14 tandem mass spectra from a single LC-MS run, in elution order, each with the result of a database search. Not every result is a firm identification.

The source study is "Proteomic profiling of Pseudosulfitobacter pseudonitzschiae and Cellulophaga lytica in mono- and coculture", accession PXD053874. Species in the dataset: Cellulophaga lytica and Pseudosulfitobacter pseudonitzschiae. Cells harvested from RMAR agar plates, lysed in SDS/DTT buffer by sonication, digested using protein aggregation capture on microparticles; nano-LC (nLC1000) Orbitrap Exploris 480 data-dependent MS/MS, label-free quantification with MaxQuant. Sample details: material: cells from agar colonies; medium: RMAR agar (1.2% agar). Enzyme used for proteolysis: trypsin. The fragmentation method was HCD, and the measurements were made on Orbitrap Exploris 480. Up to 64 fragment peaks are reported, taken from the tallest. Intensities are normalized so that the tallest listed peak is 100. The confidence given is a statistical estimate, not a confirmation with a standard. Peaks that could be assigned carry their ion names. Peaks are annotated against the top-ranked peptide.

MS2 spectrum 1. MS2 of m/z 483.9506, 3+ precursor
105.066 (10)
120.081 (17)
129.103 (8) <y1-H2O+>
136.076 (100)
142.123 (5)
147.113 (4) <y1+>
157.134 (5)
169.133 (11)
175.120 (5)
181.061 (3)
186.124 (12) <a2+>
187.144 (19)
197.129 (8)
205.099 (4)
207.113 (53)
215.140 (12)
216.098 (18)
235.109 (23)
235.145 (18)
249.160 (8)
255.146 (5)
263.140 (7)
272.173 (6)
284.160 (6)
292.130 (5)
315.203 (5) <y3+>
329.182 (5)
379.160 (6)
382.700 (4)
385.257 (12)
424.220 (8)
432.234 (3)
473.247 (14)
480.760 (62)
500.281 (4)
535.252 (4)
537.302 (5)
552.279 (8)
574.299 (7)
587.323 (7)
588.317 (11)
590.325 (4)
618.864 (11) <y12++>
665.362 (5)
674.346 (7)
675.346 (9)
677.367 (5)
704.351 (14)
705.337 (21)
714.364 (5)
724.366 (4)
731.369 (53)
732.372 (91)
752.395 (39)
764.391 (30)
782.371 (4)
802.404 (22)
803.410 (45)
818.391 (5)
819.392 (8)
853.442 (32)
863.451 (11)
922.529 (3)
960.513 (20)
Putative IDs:
- NVPPHHIVAGLPAK, possible, 60%
Precursor neutral mass: 1448.830 Da
Likely also present: YAGSSDLPR, 2+, precursor 483.24. Ions: y1+ 175.12, b2+ 235.11, y2+ 272.17, b3+ 292.13, b4+ 379.16, y3+ 385.26, y4+ 500.28, y6+ 674.35, y7+ 731.37, y8+ 802.40

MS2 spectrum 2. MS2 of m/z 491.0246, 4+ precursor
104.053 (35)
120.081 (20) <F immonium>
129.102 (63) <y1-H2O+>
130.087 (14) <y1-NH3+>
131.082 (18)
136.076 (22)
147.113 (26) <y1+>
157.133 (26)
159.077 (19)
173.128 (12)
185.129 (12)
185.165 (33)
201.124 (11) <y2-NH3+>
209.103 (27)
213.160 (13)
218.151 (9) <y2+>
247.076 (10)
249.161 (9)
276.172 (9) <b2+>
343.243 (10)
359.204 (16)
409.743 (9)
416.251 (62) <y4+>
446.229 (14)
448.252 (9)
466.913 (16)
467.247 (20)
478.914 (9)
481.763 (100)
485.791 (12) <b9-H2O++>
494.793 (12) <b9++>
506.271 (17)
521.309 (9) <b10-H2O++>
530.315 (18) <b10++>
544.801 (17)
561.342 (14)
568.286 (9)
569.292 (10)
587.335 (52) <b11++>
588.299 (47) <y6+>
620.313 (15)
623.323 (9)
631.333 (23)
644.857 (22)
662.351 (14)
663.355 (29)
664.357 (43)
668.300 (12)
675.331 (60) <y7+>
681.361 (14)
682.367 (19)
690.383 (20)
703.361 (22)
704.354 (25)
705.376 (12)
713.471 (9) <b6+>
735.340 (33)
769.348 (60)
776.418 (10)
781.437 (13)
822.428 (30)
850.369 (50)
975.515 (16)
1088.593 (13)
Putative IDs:
- FKKPIVSTSANLSGDPTAK, confident, 99%
Modifications: none
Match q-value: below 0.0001
Precursor neutral mass: 1960.069 Da
Likely also present: MDDNFSPR, 2+, precursor 491.21. Ions: b2+ 247.08, y3+ 359.20, y4+ 506.27, y5+ 620.31, y6+ 735.34, y7+ 850.37

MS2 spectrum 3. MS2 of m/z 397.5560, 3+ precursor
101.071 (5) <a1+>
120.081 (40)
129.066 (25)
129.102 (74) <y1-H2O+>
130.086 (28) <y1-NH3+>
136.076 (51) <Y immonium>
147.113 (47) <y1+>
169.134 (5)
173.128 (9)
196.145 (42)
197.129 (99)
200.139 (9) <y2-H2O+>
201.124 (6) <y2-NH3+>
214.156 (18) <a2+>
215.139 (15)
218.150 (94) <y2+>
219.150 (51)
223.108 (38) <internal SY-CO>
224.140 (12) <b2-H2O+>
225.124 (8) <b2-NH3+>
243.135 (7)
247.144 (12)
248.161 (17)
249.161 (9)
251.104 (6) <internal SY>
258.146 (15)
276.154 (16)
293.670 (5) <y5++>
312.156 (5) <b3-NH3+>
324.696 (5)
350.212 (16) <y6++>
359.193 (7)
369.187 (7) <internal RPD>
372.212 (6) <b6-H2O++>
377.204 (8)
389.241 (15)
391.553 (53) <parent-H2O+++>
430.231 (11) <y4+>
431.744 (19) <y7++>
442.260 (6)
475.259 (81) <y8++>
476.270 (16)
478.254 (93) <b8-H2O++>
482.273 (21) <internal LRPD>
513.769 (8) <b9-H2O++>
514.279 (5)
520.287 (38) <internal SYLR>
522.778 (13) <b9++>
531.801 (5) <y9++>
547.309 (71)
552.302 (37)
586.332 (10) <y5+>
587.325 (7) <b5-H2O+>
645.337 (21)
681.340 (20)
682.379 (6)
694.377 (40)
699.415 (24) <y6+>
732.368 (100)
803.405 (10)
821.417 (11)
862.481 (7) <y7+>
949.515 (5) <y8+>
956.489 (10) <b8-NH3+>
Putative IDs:
- QISYLRPDAK, confident, 99%
Modifications: none
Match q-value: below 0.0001
Precursor neutral mass: 1189.646 Da

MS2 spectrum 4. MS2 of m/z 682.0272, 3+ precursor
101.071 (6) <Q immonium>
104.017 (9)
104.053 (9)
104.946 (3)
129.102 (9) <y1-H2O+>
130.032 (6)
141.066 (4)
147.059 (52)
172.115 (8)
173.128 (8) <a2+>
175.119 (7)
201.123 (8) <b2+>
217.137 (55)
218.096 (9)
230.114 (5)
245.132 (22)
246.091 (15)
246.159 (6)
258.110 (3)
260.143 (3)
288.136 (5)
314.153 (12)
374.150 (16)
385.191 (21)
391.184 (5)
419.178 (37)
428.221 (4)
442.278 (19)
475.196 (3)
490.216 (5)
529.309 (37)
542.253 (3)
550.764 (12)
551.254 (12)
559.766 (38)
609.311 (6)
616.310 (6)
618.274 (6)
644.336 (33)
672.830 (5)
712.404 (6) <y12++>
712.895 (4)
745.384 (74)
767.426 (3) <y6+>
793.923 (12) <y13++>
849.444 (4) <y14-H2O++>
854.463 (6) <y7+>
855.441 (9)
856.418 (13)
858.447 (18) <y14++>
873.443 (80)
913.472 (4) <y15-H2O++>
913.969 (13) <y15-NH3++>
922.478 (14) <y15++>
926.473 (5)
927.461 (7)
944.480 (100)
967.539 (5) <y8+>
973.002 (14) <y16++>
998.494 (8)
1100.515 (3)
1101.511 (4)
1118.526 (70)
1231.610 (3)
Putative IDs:
- VTQEYAEQKLSYETVKK, probable, 90%
Modifications: none
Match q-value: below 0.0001
Precursor neutral mass: 2043.060 Da

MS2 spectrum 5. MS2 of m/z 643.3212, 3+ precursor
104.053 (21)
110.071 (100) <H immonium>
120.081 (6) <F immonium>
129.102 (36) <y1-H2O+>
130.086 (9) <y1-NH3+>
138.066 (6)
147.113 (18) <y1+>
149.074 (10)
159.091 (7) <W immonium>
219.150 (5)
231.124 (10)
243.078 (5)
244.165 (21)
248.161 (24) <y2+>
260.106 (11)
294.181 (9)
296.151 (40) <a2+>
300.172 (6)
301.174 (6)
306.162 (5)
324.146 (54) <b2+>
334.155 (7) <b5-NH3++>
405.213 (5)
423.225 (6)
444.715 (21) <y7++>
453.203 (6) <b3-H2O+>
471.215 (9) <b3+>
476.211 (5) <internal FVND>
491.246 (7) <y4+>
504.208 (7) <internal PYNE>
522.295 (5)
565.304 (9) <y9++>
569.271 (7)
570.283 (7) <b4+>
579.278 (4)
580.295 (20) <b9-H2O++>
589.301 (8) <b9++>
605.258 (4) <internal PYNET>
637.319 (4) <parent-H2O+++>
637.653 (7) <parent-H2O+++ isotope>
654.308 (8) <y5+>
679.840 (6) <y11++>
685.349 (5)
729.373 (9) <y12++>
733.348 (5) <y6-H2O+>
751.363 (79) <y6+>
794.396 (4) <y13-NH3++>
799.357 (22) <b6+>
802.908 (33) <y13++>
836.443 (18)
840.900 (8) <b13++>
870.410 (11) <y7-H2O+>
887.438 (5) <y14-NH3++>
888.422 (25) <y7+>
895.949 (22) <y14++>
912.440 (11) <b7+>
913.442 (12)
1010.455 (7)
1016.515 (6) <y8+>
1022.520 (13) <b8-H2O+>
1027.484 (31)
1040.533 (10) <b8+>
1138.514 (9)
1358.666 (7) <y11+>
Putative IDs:
- HWFVNDLKHPYNETK, confident, 99%
Modifications: none
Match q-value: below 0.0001
Precursor neutral mass: 1926.942 Da
Likely also present: MQNNNYVEFK, 2+, precursor 643.80. Ions: b2+ 260.11, y2+ 294.18, y3+ 423.23, y4+ 522.30, y7+ 913.44, y8+ 1027.48

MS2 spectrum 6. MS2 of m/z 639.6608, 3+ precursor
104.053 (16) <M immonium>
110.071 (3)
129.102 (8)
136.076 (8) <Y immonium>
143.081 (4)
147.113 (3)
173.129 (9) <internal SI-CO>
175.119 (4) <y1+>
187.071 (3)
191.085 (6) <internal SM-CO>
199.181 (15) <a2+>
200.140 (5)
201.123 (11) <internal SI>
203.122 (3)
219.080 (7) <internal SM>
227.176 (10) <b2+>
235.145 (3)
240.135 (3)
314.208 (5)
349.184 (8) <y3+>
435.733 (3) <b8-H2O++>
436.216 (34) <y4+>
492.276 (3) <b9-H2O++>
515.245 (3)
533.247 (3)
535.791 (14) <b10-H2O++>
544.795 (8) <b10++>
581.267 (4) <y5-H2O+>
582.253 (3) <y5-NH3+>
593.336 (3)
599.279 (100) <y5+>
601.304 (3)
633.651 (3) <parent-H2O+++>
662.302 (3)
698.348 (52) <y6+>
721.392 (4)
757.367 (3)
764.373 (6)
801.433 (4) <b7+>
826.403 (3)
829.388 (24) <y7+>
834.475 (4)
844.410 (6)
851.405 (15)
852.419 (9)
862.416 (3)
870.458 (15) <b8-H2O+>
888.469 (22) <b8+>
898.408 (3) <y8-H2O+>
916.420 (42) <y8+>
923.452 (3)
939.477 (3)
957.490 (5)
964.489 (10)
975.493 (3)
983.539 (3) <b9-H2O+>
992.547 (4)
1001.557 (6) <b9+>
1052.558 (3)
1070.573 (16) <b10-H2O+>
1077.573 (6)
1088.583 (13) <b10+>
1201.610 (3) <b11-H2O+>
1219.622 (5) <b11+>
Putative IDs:
- ILEKTDTSISMVYSSSR, confident, 99%
Modifications: none
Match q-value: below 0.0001
Precursor neutral mass: 1915.961 Da

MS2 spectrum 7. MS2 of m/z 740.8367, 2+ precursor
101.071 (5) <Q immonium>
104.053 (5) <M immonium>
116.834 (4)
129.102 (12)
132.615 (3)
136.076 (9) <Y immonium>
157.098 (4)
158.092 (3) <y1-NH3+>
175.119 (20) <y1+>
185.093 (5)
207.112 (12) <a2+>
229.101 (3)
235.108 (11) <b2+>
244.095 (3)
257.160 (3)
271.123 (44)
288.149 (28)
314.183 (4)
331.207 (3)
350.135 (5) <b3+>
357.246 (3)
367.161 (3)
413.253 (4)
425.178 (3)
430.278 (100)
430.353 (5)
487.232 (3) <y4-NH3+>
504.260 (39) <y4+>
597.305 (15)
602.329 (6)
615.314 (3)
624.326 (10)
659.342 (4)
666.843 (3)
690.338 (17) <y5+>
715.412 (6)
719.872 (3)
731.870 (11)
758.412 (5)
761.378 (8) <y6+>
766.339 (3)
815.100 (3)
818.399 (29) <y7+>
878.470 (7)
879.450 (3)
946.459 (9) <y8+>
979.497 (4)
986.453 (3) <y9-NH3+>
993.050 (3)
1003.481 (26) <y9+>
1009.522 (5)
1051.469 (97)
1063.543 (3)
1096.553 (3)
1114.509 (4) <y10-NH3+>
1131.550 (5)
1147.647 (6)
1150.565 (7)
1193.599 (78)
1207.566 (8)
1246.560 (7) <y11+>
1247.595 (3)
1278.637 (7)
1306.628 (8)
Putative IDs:
- AYDQGQGAWPTMR, confident, 99%
Modifications: none
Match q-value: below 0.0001
Precursor neutral mass: 1479.659 Da
Likely also present: MRPSMYIGDVGVR, 2+, precursor 740.88. Ions: b2+ 288.15, y3+ 331.21, y4+ 430.28, y6+ 602.33, y7+ 715.41, b6+ 766.34, y8+ 878.47, y9+ 1009.52, b9+ 1051.47, y10+ 1096.55, y11+ 1193.60, b11+ 1207.57, b12+ 1306.63

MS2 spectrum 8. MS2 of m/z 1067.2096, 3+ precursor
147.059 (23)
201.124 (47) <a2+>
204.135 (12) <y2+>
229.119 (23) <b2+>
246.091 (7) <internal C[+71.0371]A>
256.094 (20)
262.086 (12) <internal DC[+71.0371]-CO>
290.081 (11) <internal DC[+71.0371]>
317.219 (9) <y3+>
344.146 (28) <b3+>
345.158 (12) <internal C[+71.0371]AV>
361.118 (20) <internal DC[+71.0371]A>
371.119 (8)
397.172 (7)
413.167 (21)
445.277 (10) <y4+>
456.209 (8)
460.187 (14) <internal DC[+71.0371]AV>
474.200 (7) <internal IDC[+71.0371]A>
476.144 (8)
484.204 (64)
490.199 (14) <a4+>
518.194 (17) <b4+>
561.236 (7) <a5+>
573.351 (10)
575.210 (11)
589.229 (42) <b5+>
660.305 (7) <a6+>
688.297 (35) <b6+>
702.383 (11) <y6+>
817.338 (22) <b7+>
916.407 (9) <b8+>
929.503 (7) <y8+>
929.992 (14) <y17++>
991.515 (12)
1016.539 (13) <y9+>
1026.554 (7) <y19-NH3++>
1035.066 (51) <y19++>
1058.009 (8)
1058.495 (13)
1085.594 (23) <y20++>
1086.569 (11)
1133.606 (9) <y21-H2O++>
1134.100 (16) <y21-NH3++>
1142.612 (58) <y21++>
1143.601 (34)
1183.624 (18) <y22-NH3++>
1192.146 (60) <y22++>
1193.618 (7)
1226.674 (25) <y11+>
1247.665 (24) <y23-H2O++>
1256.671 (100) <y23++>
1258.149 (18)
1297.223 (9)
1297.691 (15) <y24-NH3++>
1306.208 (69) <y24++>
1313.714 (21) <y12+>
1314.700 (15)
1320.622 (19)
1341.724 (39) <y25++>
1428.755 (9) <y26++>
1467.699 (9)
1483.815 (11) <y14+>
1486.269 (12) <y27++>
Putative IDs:
- DIDC[+71.0371]AVEVNTPIHTHGISPISNIEQQIGK, probable, 90%
Precursor neutral mass: 3198.607 Da

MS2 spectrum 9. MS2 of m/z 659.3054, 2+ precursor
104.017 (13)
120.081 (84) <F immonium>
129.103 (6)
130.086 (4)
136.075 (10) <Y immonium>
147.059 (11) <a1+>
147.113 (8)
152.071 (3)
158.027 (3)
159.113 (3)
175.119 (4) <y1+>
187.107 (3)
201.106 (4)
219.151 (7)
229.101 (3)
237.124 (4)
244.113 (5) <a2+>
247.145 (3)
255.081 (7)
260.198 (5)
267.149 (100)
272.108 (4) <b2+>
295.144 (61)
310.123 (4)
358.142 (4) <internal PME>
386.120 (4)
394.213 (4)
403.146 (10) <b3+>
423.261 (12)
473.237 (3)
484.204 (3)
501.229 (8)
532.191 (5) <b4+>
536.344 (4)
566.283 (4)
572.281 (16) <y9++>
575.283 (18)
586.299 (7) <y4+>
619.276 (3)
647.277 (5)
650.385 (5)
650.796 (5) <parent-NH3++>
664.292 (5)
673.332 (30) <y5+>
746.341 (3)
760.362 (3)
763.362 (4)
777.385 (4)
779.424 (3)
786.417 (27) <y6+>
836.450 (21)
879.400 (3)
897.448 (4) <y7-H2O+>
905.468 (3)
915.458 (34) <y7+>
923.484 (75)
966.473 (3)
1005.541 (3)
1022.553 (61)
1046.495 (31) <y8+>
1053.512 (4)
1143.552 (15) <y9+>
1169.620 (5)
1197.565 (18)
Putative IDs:
- C[+71.0371]PMELSTYFR, probable, 90%
Precursor neutral mass: 1316.596 Da
Likely also present: FFVSGENLYLK, 2+, precursor 658.85. Ions: y1+ 147.11, y2+ 260.20, b2+ 295.14, b3+ 394.21, y3+ 423.26, y4+ 536.34, y5+ 650.39, y7+ 836.45, y8+ 923.48, y9+ 1022.55, y10+ 1169.62

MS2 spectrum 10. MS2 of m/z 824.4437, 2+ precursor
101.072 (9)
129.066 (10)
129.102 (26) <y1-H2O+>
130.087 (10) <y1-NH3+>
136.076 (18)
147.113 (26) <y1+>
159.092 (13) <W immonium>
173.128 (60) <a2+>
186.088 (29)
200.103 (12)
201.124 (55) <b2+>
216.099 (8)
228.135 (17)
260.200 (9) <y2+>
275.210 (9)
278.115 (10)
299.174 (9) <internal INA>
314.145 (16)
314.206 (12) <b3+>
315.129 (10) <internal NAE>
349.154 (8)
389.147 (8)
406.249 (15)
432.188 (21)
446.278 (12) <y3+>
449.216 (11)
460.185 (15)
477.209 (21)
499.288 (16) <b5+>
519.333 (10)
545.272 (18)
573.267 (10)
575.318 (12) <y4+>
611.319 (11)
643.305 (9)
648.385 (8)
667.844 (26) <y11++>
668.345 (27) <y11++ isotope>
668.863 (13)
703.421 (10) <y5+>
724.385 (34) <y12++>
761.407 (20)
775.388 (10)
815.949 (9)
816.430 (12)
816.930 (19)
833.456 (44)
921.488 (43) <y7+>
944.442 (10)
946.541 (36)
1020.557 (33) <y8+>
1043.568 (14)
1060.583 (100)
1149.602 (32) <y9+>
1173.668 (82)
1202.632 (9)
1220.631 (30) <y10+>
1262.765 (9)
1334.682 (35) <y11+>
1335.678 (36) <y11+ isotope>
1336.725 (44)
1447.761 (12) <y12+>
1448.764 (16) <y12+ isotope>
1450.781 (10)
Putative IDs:
- SIINAEVSMKEWLK, confident, 99%
Modifications: none
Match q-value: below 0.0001
Precursor neutral mass: 1646.873 Da
Likely also present: GAANYLNLANEIMKK, 2+, precursor 825.44. Ions: b2+ 129.07, b3+ 200.10, y2+ 275.21, b4+ 314.15, y3+ 406.25, b5+ 477.21, y4+ 519.33, y7+ 833.46, y8+ 946.54, y9+ 1060.58, y10+ 1173.67, y11+ 1336.73, y12+ 1450.78

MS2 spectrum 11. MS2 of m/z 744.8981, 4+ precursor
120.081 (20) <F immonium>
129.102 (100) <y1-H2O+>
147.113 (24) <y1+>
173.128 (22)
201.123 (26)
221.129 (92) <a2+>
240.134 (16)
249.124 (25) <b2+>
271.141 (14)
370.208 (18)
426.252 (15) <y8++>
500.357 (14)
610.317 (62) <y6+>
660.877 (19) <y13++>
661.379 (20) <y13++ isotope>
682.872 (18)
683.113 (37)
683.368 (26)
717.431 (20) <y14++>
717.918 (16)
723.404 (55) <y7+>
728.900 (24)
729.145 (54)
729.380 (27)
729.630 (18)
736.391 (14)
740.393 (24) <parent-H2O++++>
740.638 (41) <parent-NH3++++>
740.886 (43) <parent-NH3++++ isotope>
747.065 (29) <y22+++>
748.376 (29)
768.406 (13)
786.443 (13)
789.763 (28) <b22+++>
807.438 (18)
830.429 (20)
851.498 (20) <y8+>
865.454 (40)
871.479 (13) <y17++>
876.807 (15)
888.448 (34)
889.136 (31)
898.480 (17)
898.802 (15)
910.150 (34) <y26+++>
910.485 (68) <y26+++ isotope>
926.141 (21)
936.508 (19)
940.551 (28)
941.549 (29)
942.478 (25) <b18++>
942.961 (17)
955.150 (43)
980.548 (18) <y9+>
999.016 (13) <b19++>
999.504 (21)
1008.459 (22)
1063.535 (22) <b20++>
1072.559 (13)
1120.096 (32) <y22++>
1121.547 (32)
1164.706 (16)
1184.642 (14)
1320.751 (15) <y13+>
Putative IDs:
- TFTM[Oxidation]IKPDGVENGHIGGILEKITSAGFK, probable, 90%
Modifications: oxidation on M4
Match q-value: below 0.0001
Precursor neutral mass: 2975.563 Da

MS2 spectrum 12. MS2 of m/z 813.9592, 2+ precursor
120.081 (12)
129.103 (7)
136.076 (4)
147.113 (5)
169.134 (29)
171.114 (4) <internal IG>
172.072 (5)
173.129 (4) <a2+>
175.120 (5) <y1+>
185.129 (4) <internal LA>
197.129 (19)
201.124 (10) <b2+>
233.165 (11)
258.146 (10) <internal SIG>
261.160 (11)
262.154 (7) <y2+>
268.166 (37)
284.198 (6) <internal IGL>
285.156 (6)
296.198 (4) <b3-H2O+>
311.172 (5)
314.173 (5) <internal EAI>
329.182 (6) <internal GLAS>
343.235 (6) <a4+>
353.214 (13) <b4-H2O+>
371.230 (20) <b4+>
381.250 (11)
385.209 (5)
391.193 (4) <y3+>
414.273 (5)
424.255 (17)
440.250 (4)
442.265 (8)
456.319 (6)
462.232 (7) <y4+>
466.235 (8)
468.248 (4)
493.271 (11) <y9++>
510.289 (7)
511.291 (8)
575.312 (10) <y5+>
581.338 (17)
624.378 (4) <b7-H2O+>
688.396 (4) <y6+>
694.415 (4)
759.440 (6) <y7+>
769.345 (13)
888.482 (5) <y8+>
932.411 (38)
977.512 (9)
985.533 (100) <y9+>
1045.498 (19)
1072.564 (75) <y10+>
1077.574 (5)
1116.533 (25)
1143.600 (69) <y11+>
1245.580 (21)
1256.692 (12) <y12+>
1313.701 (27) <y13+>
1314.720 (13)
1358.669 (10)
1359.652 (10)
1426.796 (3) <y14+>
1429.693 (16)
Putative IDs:
- ISIGLASPEAILAESR, confident, 99%
Modifications: none
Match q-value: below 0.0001
Precursor neutral mass: 1625.904 Da

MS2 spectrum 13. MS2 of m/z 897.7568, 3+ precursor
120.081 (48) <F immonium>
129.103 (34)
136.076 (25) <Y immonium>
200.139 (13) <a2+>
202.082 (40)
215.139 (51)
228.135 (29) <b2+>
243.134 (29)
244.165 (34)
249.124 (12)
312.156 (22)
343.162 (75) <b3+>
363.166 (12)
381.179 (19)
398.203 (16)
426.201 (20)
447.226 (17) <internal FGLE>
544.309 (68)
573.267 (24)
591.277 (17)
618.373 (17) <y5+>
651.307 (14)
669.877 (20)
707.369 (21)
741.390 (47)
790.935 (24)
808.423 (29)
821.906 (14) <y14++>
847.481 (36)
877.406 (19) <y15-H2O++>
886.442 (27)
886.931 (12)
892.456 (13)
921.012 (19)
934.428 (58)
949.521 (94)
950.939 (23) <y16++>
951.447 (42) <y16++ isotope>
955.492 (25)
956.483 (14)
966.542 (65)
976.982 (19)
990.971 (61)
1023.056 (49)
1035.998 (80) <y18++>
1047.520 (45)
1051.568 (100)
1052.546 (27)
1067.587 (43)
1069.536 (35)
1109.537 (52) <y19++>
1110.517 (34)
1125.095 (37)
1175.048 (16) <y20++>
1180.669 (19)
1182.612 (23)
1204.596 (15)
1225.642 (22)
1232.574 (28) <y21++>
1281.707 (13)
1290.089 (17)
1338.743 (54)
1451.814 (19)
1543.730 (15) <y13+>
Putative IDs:
- INDMFGLEEVYSDADKMDKLMAR, probable, 90%
Modifications: none
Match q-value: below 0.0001
Precursor neutral mass: 2690.249 Da
Likely also present: ELSNFGFGFIEIGTLTPKPQTGNPK, 3+, precursor 898.14. Ions: b2+ 243.13, y2+ 244.17, b5+ 591.28, y7+ 741.39, y9+ 966.54, y10+ 1067.59, y11+ 1180.67, y13+ 1338.74

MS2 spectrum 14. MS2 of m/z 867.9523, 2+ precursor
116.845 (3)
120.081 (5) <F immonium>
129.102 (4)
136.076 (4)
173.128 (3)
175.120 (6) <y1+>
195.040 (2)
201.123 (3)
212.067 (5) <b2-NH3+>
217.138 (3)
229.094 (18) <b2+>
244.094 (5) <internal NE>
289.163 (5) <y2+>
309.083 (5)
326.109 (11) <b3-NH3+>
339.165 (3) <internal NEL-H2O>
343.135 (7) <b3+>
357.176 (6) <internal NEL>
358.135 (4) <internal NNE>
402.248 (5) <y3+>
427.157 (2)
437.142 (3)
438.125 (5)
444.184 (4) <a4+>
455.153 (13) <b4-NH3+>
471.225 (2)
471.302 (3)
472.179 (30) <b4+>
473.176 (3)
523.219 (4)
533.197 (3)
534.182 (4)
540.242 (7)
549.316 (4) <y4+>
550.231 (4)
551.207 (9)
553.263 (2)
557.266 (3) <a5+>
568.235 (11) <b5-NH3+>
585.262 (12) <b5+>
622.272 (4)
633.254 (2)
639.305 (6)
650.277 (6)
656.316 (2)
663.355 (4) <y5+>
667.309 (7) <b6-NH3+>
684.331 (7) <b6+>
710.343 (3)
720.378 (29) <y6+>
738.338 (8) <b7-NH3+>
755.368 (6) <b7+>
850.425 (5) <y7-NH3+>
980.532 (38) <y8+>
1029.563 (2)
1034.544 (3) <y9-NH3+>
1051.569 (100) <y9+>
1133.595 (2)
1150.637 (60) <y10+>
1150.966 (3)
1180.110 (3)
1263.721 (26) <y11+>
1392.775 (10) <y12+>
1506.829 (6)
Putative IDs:
- NNNELVAIFGNFINR, confident, 99%
Modifications: none
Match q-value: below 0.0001
Precursor neutral mass: 1733.890 Da